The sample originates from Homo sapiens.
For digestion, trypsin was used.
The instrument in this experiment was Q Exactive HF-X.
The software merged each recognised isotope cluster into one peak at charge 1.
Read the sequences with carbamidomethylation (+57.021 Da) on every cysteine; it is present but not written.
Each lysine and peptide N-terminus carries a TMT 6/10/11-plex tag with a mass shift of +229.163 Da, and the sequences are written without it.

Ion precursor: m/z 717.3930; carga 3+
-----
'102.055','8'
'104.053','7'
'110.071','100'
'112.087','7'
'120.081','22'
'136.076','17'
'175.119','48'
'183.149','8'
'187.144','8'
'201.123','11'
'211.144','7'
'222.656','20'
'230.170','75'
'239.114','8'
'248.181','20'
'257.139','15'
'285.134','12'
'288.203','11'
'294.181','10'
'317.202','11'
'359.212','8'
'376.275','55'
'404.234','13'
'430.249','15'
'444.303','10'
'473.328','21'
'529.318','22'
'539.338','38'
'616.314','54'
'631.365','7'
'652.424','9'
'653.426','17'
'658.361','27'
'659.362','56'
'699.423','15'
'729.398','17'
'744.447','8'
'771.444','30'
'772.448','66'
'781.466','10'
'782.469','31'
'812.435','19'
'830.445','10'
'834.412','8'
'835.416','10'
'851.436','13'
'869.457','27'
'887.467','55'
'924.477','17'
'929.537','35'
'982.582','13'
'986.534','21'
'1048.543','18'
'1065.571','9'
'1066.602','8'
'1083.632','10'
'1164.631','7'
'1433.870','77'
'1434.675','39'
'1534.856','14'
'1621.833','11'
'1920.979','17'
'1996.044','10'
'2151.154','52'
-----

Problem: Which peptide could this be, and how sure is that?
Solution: SSPDLTGVVTIYEDLRR - near certain

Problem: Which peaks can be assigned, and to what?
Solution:
102.055: immonium E
112.087: immonium R-NH3
136.076: immonium Y
175.119: y1
222.656: y3(2+)
230.170: cleaved tag
317.202: b1
404.234: b2
444.303: y3
616.314: b4
729.398: b5
812.435: b6-H2O
830.445: b6
834.412: y6-NH3
851.436: y6
869.457: b7-H2O
887.467: b7
986.534: b8
1048.543: y8-NH3
1065.571: y8
1164.631: y9
1534.856: y13

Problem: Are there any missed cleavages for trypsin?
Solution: The chain stayed uncut after R16, which makes 1.

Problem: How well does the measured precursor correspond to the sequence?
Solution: Since the calculated m/z is 717.3933, the error works out to -0.5 ppm.

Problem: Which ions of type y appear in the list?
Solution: y1, y3, y6, y8, y9 and y13.